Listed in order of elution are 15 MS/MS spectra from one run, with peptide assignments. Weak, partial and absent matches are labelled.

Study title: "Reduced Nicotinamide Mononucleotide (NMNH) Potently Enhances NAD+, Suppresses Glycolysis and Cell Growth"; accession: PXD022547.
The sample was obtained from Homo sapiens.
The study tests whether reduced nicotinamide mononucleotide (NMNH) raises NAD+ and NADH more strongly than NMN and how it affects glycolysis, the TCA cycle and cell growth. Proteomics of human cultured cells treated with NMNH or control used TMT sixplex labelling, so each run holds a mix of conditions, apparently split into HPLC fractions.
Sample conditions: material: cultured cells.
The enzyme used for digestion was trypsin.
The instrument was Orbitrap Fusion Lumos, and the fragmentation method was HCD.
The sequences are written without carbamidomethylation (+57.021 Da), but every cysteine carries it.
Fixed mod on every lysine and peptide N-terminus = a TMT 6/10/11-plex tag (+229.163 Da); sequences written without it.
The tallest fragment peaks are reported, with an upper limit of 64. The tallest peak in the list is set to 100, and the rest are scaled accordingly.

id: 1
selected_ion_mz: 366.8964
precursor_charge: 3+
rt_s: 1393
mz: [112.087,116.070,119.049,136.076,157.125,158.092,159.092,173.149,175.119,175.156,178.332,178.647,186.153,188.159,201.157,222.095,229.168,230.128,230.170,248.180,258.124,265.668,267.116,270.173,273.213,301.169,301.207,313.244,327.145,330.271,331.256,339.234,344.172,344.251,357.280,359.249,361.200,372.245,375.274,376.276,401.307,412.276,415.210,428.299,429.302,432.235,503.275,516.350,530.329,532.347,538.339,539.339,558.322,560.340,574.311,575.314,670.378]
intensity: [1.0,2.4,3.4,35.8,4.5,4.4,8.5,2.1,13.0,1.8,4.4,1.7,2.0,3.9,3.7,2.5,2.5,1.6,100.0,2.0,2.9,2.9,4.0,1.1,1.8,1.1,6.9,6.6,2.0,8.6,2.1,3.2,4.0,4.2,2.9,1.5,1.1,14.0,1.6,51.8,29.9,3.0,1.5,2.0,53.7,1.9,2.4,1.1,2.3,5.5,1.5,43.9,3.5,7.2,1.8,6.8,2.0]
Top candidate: none found

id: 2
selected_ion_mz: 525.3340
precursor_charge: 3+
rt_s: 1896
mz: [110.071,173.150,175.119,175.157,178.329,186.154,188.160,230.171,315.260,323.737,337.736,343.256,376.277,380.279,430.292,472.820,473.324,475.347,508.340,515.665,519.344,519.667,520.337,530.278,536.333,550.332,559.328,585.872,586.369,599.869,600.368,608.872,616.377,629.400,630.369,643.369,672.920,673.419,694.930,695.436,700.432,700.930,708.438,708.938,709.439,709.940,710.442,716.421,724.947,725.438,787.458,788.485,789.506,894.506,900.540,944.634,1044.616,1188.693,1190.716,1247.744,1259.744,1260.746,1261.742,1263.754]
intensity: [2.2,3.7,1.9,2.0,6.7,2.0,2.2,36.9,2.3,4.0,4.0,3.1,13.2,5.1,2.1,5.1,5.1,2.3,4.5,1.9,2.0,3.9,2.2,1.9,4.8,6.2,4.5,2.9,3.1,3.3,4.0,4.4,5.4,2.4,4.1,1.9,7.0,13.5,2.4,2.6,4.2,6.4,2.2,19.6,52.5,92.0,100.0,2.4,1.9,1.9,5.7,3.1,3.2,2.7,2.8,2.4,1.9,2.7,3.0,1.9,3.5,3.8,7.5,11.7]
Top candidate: LSEAPGGKK 0.65
Annotation: 230.171 whole tag | 315.260 a1 | 343.256 b1 | 376.277 y1 | 430.292 b2 | 472.820 y5^2+ | 473.324 y5^2+ iso1 | 508.340 y6^2+ | 519.667 p-NH3^3+ | 559.328 b3 | 599.869 b8^2+ | 600.368 b8^2+ iso1 | 616.377 y8^2+ | 630.369 b4 | 944.634 y5

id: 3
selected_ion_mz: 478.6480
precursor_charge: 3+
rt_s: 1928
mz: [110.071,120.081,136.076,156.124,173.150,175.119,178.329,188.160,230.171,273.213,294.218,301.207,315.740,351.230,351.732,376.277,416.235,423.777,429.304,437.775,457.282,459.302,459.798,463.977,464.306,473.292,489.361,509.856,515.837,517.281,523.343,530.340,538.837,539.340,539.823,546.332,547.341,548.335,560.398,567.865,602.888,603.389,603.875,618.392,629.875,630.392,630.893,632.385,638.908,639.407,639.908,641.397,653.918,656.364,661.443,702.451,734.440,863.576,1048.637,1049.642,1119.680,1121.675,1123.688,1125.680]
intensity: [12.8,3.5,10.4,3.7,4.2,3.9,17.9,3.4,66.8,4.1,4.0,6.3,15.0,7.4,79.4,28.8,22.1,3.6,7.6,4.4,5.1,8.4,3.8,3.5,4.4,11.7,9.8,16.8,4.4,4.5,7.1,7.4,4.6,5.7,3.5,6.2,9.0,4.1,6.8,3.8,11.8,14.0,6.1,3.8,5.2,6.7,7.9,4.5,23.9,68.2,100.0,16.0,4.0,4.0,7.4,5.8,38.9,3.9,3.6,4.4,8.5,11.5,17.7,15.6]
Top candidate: ADKTALK 0.90
Mods: only the fixed ones; Chemical formula: C56[13C]12H119N12[15N]3O17
Annotation: 230.171 whole tag | 273.213 a1 | 301.207 b1 | 376.277 y1 | 416.235 b2 | 437.775 b4^2+ | 473.292 b5^2+ | 489.361 y2 | 509.856 y5^2+ | 560.398 y3 | 661.443 y4

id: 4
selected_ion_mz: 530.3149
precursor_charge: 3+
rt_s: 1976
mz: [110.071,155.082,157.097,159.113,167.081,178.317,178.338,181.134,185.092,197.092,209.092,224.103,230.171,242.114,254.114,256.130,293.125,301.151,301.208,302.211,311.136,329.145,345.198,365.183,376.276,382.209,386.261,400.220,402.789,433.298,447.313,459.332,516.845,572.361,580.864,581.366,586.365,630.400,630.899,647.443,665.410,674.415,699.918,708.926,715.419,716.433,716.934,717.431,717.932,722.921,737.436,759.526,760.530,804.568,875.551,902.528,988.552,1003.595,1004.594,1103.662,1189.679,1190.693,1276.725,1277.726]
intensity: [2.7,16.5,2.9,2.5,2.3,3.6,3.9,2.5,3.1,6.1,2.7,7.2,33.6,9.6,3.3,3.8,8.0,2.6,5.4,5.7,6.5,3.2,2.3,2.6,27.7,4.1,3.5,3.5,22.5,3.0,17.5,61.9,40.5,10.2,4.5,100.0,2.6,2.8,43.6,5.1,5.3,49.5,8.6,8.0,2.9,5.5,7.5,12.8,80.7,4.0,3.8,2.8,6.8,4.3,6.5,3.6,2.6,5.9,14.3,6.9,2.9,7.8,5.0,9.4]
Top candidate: no peptide assigned

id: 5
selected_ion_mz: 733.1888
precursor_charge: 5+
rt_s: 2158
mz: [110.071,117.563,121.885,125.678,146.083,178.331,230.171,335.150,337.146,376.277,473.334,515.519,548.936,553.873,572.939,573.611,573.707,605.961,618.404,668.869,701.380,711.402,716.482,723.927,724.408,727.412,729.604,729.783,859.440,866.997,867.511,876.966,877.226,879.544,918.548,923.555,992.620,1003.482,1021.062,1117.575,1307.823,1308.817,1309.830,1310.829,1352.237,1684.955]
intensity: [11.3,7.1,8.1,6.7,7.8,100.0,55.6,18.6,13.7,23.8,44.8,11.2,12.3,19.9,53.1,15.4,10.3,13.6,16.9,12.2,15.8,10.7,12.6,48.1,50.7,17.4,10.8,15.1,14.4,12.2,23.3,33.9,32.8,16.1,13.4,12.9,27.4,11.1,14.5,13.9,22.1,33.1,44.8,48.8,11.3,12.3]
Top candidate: no reliable match

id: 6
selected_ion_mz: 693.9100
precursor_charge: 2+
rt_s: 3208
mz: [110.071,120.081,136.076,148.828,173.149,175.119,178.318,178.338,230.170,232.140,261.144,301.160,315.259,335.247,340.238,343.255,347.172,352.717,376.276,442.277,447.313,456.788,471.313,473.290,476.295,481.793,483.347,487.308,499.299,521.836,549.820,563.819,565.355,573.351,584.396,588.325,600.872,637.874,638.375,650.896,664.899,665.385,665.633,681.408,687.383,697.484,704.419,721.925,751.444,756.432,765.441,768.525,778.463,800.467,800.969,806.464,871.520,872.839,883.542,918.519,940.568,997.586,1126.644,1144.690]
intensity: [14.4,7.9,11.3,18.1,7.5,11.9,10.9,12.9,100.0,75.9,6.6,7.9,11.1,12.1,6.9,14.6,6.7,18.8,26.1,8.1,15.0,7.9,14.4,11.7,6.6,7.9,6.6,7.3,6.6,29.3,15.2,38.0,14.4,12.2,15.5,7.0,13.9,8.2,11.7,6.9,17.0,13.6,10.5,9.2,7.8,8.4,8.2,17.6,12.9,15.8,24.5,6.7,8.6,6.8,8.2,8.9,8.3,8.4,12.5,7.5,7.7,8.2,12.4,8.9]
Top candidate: not identified

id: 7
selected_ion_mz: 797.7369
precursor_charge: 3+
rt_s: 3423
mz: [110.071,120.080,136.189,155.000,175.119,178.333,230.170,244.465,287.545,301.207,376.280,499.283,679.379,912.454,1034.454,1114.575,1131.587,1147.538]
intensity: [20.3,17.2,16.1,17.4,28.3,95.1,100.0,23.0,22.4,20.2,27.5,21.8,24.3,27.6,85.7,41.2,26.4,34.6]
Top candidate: AAETSDDDLIPFGDRPTVSR 0.90
Mods: only the fixed ones; Chemical formula: C99[13C]4H164N27[15N]O37
Annotation: 120.080 immonium F | 175.119 y1 | 230.170 whole tag | 301.207 b1 | 679.379 y12^2+ | 1034.454 b8 | 1114.575 y10-NH3 | 1131.587 y10 | 1147.538 b9

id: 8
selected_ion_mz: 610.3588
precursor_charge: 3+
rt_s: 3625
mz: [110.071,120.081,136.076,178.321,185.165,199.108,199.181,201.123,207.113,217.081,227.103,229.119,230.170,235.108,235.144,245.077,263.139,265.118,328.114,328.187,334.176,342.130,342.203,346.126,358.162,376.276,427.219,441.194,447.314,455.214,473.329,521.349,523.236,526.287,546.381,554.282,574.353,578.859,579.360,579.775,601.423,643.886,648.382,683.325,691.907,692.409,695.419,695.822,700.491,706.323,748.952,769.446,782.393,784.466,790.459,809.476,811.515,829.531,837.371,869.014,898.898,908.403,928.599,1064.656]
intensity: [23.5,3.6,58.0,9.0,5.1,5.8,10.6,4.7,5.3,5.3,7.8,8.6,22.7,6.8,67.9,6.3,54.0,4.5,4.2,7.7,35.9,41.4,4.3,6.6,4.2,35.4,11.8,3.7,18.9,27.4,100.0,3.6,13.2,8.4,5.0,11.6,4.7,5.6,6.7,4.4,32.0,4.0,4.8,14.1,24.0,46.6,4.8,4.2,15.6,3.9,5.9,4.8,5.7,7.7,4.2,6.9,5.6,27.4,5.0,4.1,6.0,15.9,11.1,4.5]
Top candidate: not identified

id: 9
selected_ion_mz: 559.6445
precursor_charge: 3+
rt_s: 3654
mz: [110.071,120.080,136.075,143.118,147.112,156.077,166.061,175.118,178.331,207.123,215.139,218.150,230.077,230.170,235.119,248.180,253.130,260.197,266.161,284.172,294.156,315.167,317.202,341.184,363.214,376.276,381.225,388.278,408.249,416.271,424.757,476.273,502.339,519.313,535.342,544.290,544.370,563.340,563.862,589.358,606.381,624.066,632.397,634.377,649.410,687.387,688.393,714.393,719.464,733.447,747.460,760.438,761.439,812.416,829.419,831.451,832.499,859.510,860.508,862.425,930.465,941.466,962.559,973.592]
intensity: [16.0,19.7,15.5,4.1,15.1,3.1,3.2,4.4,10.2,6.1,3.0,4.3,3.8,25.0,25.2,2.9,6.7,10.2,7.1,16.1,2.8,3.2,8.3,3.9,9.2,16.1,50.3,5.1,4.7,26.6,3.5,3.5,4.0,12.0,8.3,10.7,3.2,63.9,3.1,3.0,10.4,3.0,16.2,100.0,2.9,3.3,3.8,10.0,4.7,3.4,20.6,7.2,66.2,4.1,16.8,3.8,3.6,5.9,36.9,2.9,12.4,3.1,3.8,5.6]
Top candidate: not identified

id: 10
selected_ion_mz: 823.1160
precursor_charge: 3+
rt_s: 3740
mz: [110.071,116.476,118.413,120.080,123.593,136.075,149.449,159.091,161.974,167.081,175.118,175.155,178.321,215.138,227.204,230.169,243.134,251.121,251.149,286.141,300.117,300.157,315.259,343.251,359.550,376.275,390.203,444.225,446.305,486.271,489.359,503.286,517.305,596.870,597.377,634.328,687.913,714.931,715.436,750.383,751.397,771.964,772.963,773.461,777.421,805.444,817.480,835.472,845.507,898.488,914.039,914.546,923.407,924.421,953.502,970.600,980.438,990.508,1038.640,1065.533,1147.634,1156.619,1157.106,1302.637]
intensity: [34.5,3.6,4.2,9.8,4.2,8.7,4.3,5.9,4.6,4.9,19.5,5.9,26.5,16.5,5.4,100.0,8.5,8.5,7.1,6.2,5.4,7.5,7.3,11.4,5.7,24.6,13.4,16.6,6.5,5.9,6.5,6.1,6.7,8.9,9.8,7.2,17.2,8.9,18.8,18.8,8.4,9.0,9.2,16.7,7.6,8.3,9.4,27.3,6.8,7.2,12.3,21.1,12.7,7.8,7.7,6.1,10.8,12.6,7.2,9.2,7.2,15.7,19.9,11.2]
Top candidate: CLMSSDGLPNKGMELK 0.90
Mods: only the fixed ones; Chemical formula: C97[13C]12H186N23[15N]3O31S3
Annotation: 230.169 whole tag | 376.275 y1 | 390.203 b1 | 489.359 y2 | 503.286 b2 | 634.328 b3 | 687.913 y8^2+ | 772.963 y10^2+ | 773.461 y10^2+ iso1 | 923.407 b6 | 980.438 b7

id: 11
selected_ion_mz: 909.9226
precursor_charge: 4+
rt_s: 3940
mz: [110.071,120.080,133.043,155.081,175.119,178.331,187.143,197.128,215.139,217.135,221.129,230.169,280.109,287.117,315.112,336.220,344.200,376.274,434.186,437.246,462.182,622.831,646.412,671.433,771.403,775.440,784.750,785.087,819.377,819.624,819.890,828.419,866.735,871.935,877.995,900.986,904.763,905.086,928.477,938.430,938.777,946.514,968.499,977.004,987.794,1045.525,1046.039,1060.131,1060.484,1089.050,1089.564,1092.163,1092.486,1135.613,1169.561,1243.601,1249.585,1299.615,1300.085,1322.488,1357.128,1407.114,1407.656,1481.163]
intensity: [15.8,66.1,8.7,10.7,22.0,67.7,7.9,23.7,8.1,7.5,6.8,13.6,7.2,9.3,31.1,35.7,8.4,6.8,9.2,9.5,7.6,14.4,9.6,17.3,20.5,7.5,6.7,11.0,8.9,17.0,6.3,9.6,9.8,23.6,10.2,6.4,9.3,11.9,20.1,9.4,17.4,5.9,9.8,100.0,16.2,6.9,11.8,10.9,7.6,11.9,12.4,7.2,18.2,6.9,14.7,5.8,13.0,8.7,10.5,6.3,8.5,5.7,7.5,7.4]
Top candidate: unknown

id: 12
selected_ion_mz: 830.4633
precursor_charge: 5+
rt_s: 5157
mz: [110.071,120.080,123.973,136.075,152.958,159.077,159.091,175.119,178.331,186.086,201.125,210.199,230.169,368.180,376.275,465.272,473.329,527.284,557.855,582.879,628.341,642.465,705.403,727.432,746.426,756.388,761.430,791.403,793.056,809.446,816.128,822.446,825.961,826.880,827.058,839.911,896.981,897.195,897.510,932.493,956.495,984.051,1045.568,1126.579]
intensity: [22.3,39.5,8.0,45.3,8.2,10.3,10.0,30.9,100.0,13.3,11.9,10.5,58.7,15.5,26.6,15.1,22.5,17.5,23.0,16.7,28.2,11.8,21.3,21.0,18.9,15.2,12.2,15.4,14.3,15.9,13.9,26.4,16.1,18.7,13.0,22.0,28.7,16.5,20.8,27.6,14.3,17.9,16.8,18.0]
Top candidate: unknown

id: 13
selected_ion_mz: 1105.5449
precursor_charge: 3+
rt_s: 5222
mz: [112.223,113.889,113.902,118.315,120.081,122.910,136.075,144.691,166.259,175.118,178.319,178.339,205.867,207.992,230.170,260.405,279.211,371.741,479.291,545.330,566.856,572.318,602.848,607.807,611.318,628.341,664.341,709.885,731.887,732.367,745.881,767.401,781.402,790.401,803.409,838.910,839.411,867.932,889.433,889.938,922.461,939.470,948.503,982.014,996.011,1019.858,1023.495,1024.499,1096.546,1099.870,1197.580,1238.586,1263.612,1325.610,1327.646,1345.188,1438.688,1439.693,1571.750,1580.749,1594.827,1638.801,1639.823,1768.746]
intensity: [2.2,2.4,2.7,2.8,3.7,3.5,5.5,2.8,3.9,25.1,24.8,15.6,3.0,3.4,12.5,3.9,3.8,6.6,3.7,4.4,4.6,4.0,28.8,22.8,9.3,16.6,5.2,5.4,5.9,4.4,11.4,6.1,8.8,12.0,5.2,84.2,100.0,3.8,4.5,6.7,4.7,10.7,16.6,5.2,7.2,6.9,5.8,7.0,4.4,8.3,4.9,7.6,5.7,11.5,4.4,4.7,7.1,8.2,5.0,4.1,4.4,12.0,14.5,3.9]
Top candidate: unknown

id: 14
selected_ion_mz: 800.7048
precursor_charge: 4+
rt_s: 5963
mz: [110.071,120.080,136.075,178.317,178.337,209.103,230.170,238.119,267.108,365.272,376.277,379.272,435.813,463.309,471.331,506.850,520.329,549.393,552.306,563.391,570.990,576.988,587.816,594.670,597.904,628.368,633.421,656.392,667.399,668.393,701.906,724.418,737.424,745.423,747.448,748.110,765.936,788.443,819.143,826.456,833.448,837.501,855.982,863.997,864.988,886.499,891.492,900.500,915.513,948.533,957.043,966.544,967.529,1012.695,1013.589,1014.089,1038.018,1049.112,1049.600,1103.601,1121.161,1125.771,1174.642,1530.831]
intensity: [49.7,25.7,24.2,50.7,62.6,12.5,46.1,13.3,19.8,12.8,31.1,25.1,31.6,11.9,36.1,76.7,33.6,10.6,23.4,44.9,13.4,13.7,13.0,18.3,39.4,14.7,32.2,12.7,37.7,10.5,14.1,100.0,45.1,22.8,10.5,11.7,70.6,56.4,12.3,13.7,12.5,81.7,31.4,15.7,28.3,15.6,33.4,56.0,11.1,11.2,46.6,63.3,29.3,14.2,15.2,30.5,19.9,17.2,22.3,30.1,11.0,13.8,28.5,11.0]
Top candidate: unassigned

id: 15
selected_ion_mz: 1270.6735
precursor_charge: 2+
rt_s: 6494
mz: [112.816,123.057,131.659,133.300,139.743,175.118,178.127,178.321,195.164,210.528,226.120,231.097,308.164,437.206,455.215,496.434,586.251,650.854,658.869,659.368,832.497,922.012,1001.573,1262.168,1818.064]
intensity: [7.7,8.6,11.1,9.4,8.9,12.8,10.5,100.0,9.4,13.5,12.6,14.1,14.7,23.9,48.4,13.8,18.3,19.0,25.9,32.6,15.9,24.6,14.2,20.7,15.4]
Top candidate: no peptide assigned